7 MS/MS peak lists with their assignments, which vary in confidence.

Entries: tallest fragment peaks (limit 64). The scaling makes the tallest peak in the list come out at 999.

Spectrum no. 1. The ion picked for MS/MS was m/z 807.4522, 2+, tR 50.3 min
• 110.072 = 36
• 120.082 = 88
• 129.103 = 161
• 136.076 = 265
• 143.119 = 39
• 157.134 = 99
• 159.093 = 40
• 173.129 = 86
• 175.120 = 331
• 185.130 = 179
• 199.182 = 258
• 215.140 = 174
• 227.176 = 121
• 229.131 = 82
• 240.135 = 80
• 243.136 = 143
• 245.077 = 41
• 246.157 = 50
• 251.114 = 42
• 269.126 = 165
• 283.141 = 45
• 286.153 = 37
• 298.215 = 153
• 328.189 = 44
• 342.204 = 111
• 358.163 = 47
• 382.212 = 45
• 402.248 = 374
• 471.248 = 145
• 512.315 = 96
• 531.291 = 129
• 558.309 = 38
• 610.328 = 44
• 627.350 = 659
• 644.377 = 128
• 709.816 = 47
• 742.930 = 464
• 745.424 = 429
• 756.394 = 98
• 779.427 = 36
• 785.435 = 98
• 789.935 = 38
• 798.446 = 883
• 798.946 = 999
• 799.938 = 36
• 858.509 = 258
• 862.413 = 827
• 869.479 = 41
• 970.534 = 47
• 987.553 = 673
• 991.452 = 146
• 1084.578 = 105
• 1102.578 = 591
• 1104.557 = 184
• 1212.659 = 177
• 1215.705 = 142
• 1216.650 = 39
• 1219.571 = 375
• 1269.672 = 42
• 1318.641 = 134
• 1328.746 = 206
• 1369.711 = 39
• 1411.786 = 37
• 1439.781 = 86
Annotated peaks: y(1) = 175.120, y(2) = 246.157, y(4) = 402.248, y(5) = 531.291, y(6) = 644.377, y(7) = 745.424, y(8) = 858.509, y(9) = 987.553, y(10) = 1102.578, y(12) = 1328.746, y(13)(2+) = 742.930, b(2) = 286.153, b(5) = 627.350, b(6) = 756.394, b(7) = 869.479, b(8) = 970.534, b(10) = 1212.659, b(11) = 1269.672, b(13) = 1439.781, y(2)-17 = 229.131, y(10)-18 = 1084.578, b(2)-17 = 269.126, b(3)-17 = 382.212, b(5)-17 = 610.328, a(13) = 1411.786, prec-18(2+) = 798.446, LL-28 internal = 199.182, LT internal = 215.140, LL internal = 227.176, EL internal = 243.136, DE internal = 245.077, LLD internal = 342.204, LDE internal = 358.163, LLDE internal = 471.248, prec-18(2+) M+1 = 798.946
Assignment: ERLLDELTLEGVAR
Certainty: 99%
Modifications: none; Molecular formula: C69H120N20O24; Calculated mass: 1612.8784 Da; Protein's organism: Homo sapiens; Precursor neutral mass: 1612.890 Da

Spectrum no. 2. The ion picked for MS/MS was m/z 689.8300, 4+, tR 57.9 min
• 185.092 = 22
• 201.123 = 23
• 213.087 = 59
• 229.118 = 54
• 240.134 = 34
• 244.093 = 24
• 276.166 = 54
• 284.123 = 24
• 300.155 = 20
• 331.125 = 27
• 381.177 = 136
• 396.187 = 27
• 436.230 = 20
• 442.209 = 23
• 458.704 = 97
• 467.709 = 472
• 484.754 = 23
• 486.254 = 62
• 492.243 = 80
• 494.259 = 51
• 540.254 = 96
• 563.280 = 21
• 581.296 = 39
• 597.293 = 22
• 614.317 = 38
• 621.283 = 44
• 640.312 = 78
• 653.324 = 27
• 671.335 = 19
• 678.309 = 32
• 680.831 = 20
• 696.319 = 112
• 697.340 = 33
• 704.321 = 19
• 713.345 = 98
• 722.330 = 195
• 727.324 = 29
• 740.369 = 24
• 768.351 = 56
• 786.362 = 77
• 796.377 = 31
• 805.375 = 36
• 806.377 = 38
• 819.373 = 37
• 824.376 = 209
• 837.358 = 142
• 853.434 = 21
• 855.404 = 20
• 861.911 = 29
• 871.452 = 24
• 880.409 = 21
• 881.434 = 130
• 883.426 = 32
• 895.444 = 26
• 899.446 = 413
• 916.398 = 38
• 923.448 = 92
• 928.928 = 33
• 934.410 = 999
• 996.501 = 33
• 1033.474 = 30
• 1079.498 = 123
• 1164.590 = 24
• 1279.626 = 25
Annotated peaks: y(2) = 276.166, y(4) = 492.243, y(5) = 621.283, y(6) = 722.330, y(7) = 837.358, y(8) = 934.410, y(8)(2+) = 467.709, y(9) = 1033.474, y(16)(2+) = 880.409, y(17)(2+) = 928.928, b(6) = 671.335, b(7) = 786.362, b(8) = 899.446, b(9) = 996.501, b(11) = 1164.590, b(12) = 1279.626, b(12)(2+) = 640.312, b(14)(2+) = 740.369, b(16)(2+) = 861.911, y(6)-18 = 704.321, y(8)-18 = 916.398, y(8)-18(2+) = 458.704, b(4)-18 = 396.187, b(6)-18 = 653.324, b(7)-18 = 768.351, b(8)-18 = 881.434, a(8) = 871.452, PD-28 internal = 185.092, LS internal = 201.123, PD internal = 213.087, DI internal = 229.118, DQ internal = 244.093, PAD internal = 284.123, ADL internal = 300.155, SDQ internal = 331.125, PPAD internal = 381.177, KEDI internal = 486.254, PPADL internal = 494.259, PPADLS internal = 581.296
Assignment: EGVQKEDIPPADLSDQVPDTESETR via the M+1 peak
Certainty: 90%
Modifications: none; Molecular formula: C114H183N31O48; Calculated mass: 2754.2832 Da; Protein's organism: Homo sapiens; Precursor neutral mass: 2755.291 Da (M+1 peak)

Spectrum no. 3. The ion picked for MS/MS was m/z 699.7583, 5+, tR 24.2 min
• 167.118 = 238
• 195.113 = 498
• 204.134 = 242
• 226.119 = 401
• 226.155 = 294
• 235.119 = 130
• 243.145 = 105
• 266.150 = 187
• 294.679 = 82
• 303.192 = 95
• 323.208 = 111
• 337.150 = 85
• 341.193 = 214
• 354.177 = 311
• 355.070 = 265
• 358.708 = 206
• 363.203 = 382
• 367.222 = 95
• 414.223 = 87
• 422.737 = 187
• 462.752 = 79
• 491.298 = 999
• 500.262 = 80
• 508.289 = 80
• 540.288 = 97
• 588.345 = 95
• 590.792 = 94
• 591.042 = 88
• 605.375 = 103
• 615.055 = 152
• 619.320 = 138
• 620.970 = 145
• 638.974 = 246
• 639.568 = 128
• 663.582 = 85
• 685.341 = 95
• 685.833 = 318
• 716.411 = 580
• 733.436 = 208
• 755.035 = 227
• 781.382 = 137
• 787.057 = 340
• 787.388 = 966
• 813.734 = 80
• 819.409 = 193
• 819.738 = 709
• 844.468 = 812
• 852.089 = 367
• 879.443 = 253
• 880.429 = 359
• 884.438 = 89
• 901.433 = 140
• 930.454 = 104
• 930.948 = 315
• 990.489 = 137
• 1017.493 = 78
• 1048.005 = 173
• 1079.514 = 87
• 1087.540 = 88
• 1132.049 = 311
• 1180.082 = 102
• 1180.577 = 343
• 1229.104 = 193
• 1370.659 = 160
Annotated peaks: y(2) = 204.134, y(3) = 341.193, y(5) = 540.288, y(8) = 880.429, y(9) = 1017.493, y(12) = 1370.659, y(12)(2+) = 685.833, y(16)(2+) = 930.948, y(16)(3+) = 620.970, y(18)(2+) = 1048.005, y(20)(2+) = 1132.049, y(20)(3+) = 755.035, y(21)(2+) = 1180.577, y(21)(3+) = 787.388, y(22)(2+) = 1229.104, y(22)(3+) = 819.738, y(23)(3+) = 852.089, y(24)(3+) = 884.438, b(2) = 226.155, b(3) = 323.208, b(5) = 491.298, b(6) = 588.345, b(6)(2+) = 294.679, b(7) = 716.411, b(7)(2+) = 358.708, b(8) = 844.468, b(8)(2+) = 422.737, b(8)-17(2+) = 414.223, b(9)-17(2+) = 462.752, PP-28 internal = 167.118, PP internal = 195.113, PQ internal = 226.119, PH internal = 235.119, PPA internal = 266.150, PQQ internal = 354.177, PPPA internal = 363.203, PPAPH internal = 500.262, PPAPQQ internal = 619.320
Assignment: KPPPAPQQPPPPPAPHPQQHPQQHPQN[Deamidated]QAHGK
Certainty: 70%
Not ruled out: KPPPAPQQPPPPPAPHPQQHPQQHPQ[Deamidated]NQAHGK (confidence 20%)
The site of the modification is ambiguous.
Protein's organism: Homo sapiens; Precursor neutral mass: 3493.755 Da

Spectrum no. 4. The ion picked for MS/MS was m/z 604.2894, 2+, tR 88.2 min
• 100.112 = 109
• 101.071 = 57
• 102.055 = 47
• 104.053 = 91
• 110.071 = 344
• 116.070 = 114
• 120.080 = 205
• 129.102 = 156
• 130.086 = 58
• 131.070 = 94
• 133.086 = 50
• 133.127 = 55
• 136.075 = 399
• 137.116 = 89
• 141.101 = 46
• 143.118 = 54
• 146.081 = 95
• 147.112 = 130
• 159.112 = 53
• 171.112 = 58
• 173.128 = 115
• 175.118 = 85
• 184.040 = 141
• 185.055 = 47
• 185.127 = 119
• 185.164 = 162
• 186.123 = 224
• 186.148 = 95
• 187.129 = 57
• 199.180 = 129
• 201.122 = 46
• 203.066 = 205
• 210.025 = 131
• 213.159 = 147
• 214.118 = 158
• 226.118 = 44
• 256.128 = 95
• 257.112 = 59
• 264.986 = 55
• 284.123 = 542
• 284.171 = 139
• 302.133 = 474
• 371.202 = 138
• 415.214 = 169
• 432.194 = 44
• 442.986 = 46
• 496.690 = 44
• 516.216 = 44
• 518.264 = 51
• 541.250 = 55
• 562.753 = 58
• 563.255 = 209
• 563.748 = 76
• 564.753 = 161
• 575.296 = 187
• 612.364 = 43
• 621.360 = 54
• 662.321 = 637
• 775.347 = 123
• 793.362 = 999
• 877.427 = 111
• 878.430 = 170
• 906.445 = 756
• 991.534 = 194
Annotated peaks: y(1) = 147.112, y(2) = 284.171, y(3) = 371.202, y(4) = 518.264, y(5) = 575.296, y(6) = 662.321, y(7) = 793.362, y(8) = 906.445, b(2) = 203.066, b(3) = 302.133, b(4) = 415.214, y(1)-18 = 129.102, y(1)-17 = 130.086, y(7)-18 = 775.347, b(2)-18 = 185.055, b(3)-18 = 284.123, VL-28 internal = 185.164, VL internal = 213.159, imm. M = 104.053, imm. H = 110.071, imm. F = 120.080
Assignment: N[Deamidated]SVLMSGFSHK
Certainty: 99%
Modifications: deamidation on N1; Molecular formula: C52H82N14O17S; Calculated mass: 1206.5703 Da; Protein's organism: Homo sapiens; Precursor neutral mass: 1206.564 Da

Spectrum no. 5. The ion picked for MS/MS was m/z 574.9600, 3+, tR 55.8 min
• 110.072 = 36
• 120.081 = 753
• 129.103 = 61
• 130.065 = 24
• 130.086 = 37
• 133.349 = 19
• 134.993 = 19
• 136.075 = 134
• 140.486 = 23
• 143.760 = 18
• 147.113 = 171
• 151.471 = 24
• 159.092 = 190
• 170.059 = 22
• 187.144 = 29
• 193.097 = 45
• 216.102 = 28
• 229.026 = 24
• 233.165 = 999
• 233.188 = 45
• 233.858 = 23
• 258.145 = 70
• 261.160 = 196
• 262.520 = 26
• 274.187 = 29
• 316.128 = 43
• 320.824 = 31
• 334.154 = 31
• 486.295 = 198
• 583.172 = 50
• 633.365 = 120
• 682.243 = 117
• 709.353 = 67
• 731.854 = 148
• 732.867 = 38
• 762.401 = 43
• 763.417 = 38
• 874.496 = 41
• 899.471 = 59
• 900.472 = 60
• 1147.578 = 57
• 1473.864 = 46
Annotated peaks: y(1) = 147.113, y(4) = 486.295, y(5) = 633.365, y(6) = 762.401, y(7) = 899.471, y(9) = 1147.578, y(11)(2+) = 731.854, b(2) = 261.160, y(1)-18 = 129.103, y(1)-17 = 130.086, y(2)-18 = 258.145, a(2) = 233.165, WE internal = 316.128, FW internal = 334.154, imm. H = 110.072, imm. F = 120.081, imm. W = 159.092, y(7) M+1 = 900.472
Assignment: LFWETFHEFPLEK
Certainty: 90%
Modifications: none; Molecular formula: C86H115N17O21; Calculated mass: 1721.8453 Da; Protein's organism: Homo sapiens; Precursor neutral mass: 1721.858 Da

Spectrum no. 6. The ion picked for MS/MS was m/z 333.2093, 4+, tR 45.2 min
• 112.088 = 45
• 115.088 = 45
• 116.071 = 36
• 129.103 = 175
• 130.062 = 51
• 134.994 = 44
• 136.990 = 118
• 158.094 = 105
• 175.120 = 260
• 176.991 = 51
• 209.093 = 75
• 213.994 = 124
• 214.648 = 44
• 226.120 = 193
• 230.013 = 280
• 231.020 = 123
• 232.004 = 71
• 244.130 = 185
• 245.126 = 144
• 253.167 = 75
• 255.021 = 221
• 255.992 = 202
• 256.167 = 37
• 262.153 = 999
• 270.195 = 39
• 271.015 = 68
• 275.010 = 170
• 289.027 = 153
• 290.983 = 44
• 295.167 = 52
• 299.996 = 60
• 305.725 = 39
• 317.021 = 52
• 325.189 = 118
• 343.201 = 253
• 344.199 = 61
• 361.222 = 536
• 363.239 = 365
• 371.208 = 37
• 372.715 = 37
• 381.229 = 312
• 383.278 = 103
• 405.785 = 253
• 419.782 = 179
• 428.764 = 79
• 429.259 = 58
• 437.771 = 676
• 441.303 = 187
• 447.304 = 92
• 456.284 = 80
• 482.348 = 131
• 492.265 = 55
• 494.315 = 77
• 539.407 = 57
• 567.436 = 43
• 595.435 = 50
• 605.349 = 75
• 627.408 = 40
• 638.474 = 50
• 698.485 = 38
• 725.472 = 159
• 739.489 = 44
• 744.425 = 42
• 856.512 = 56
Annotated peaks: y(1) = 175.120, y(2) = 262.153, y(3) = 361.222, y(4) = 492.265, y(5) = 605.349, y(6)(2+) = 381.229, y(7)(2+) = 437.771, y(8)(2+) = 494.315, b(2) = 244.130, b(3) = 343.201, b(4) = 456.284, b(6) = 725.472, b(6)(2+) = 363.239, b(7)(2+) = 419.782, y(1)-17 = 158.094, y(2)-17 = 245.126, y(3)-17 = 344.199, y(6)-17 = 744.425, y(6)-17(2+) = 372.715, y(7)-18(2+) = 428.764, y(7)-17(2+) = 429.259, b(2)-18 = 226.120, b(3)-18 = 325.189, IR internal = 270.195, LIR internal = 383.278, VLIR internal = 482.348, imm. R-17 = 112.088
Assignment: DKVLIRIMVSR
Certainty: 99%
Modifications: none; Molecular formula: C58H108N18O15S; Calculated mass: 1328.7962 Da; Precursor neutral mass: 1328.808 Da

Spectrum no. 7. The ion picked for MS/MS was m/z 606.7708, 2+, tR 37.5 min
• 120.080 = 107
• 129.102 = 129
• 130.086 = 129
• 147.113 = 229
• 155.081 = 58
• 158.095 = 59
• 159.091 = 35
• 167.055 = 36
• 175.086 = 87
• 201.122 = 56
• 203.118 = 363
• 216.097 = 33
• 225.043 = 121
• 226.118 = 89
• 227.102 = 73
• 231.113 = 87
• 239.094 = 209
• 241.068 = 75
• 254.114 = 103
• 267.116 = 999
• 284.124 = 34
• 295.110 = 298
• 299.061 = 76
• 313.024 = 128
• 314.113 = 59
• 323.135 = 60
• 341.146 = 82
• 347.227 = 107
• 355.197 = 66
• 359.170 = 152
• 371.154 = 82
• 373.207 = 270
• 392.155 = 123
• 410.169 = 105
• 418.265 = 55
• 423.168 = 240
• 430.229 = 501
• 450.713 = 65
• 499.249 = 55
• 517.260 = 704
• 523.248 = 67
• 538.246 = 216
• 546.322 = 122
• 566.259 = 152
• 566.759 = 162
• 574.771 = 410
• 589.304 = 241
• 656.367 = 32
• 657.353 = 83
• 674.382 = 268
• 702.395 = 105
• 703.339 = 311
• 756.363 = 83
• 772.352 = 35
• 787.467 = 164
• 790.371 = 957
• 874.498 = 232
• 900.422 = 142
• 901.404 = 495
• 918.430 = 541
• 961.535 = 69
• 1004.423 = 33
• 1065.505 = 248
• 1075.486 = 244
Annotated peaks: y(1) = 147.113, y(3) = 373.207, y(4) = 430.229, y(5) = 517.260, y(6) = 703.339, y(7) = 790.371, y(8) = 918.430, y(9) = 1065.505, b(2) = 295.110, b(3) = 423.168, y(1)-18 = 129.102, y(1)-17 = 130.086, y(3)-18 = 355.197, y(5)-18 = 499.249, y(8)-18 = 900.422, y(8)-17 = 901.404, y(8)-18(2+) = 450.713, b(2)-64 = 231.113, b(3)-64 = 359.170, a(2) = 267.116, prec-64(2+) = 574.771, GP internal = 155.081, QS internal = 216.097, PE internal = 227.102, GPE internal = 284.124, SGPE internal = 371.154, imm. F = 120.080, imm. W = 159.091
Assignment: M[Oxidation]FQSWSGPEK
Certainty: 99%
Modifications: oxidation on M1; Molecular formula: C54H77N13O17S; Calculated mass: 1211.5281 Da; Protein's organism: Homo sapiens; Precursor neutral mass: 1211.527 Da

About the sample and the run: Taxonomy: Homo sapiens. Enzyme used for proteolysis: trypsin. Fragmentation = HCD.